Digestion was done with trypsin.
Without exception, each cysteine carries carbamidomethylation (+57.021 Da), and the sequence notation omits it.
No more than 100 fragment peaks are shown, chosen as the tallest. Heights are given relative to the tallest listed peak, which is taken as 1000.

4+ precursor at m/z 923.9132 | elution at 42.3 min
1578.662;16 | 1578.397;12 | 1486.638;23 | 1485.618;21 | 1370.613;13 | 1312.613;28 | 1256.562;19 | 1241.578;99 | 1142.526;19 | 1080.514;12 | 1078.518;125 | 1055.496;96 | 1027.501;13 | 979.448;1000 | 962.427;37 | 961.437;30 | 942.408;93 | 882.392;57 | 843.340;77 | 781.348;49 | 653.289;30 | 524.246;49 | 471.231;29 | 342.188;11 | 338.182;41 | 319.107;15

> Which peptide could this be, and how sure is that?
GQREPCDVLSNNDKQQTYSCAYVPTQEGEYR, probability 99%

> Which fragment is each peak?
- int(SCA), 319.107
- y2, 338.182
- b3, 342.188
- b4, 471.231
- y4, 524.246
- y5, 653.289
- y6, 781.348
- b7, 843.340
- y7, 882.392
- b8, 942.408
- y8-H2O, 961.437
- y8-NH3, 962.427
- y8, 979.448
- a9, 1027.501
- b9, 1055.496
- y9, 1078.518
- b10, 1142.526
- y10, 1241.578
- b11, 1256.562
- y11, 1312.613
- b12, 1370.613

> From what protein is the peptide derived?
Filamin (A0A5K4E8T7), residues 443 to 473 (other genes whose proteins hold it: 4).